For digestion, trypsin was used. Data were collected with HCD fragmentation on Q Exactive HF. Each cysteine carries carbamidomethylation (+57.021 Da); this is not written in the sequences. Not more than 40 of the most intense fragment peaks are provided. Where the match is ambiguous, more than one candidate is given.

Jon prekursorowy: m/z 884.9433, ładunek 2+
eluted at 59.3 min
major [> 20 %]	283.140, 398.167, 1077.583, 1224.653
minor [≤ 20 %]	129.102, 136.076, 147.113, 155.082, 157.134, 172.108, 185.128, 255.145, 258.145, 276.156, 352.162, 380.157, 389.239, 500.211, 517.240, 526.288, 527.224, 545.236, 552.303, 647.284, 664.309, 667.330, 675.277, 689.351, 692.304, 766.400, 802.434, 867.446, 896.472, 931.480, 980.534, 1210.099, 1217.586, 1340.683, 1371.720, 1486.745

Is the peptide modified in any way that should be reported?
Nope.

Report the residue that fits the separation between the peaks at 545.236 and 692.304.
The interval measures 147.068 and matches phenylalanine (F), residue mass 147.068.

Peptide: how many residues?
15 residues in total.

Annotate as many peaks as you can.
147.11 y1; 276.16 y2; 389.24 y3; 552.30 y4; 667.33 y5; 766.40 y6; 867.45 y7; 980.53 y8; 1077.58 y9; 1224.65 y10; 1371.72 y11; 1486.75 y12; 155.08 b2; 283.14 b3; 398.17 b4; 545.24 b5; 692.30 b6; 1217.59 b11; 129.10 y1-H2O; 258.15 y2-H2O; 380.16 b4-H2O; 527.22 b5-H2O; 675.28 b6-NH3; 255.15 a3; 517.24 a5; 664.31 a6; 526.29 PLTVD internal; 689.35 PLTVDY internal; 136.08 imm Y

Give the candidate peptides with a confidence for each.
PGQDFFPLTVDYIEK - 99%

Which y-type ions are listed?
y1, y2, y3, y4, y5, y6, y7, y8, y9, y10, y11 and y12.

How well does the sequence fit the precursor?
The m/z calculates to 884.9433, so the error is +0.1 ppm.

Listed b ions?
b2, b3, b4, b5, b6 and b11.